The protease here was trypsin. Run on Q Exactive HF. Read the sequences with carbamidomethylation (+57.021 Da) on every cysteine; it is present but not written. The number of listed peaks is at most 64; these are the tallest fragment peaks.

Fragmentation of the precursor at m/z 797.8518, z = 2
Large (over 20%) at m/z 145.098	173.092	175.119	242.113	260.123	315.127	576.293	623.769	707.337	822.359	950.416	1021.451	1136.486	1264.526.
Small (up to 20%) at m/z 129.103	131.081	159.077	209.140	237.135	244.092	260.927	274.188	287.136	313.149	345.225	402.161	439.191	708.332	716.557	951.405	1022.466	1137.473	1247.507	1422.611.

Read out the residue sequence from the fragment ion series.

The precursor appears at m/z 797.8518 with charge 2+; its neutral mass is 1593.689 Da.

y ladder from the C-terminus, baseline water + proton = 19.018:
y1 175.119: +156.101 = R
y2 274.188: +99.069 = V
y3 345.225: +71.037 = A
y5 576.293: +231.068 = a gap that could be A + C(+57.02)
y6 707.337: +131.044 = M
y7 822.359: +115.022 = D
y8 950.416: +128.057 = Q
y9 1021.451: +71.035 = A
y10 1136.486: +115.035 = D
y11 1264.526: +128.040 = Q
y13 1422.611: +158.085 = a gap that could be A + S, or G + T
The gap from the last y ion to the whole peptide (MH+) is 172.09, which corresponds to a gap that could be A + T

In the b series, reading runs from the N-terminus and begins at a proton (1.007):
b2 173.092: +172.085 = a gap that could be A + T
b3 260.123: +87.031 = S

The complement of y 1264.526 lies 71.05 from b 260.123: A

So far the sequence reads [gap 172.085]SAQDAQDM[gap 231.068]AVR, with masses in place of the unread parts.

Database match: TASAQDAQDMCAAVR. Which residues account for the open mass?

172.085 = TA (calculated 172.085)
231.068 = C(cam)A (calculated 231.068)
Calculated mass 1593.688 Da; observed 1593.689 Da.

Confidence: 99%
Annotation: 131.081 -> int. AS-CO, 145.098 -> a2, 159.077 -> int. AS, 173.092 -> b2, 175.119 -> y1, 242.113 -> b3-H2O, 244.092 -> int. QD, 260.123 -> b3, 274.188 -> y2, 287.136 -> int. SAQ, 313.149 -> b4-H2O, 315.127 -> int. AQD, 345.225 -> y3, 402.161 -> int. SAQD, 576.293 -> y5, 623.769 -> y11-H2O++, 707.337 -> y6, 822.359 -> y7, 950.416 -> y8, 1021.451 -> y9, 1136.486 -> y10, 1247.507 -> y11-NH3, 1264.526 -> y11, 1422.611 -> y13